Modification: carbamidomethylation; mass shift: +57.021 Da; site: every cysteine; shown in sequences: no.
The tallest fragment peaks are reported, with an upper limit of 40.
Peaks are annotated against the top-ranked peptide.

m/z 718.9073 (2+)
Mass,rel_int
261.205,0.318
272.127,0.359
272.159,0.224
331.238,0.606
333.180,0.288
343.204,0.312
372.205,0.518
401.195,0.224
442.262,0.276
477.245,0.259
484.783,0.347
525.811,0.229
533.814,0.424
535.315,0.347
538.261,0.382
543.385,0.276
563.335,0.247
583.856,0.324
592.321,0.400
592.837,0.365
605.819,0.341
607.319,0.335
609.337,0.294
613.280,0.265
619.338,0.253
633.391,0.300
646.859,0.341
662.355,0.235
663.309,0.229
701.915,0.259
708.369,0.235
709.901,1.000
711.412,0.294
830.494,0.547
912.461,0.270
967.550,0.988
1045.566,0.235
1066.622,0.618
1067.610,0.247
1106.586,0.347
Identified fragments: 331.238 is y3 +ALK | 543.385 is y5 +LV | 830.494 is y8 +TGE | 967.550 is y9 +H | 1066.622 is y10 +V | 533.814 is y10++ | 272.127 is b3 +DGV | 607.319 is b6 +VVH | 708.369 is b7 +T | 1106.586 is b11 | 709.901 is prec-H2O++
Proposed peptides:
1) DGVVVHTGELVALK: confident
Molecular formula: C64H109N17O20 | Monoisotopic mass: 1435.8035 Da | Precursor error: -2.4 ppm | Intensity explained: 40% | Backbone bonds with an ion: 7 of 13 | From protein: Translation initiation factor IF-2 (infB, A0A444VUC0) | Precursor neutral mass: 1435.800 Da

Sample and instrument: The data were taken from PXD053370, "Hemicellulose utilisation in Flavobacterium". Sample source (organism): Flavobacterium sp. F52. Whole-cell proteomics of Flavobacterium strains grown on xyloglucan versus glucose as sole carbon source to identify the machinery for xyloglucan utilisation. Triplicate cultures were compared by label-free quantification, revealing an induced polysaccharide utilisation locus (XyGUL). Experimental condition: strain: DSM2064 (UW101); material: whole cells; medium: minimal A medium with xyloglucan. Proteins were subjected to digestion with trypsin. The spectra were recorded on Orbitrap Fusion.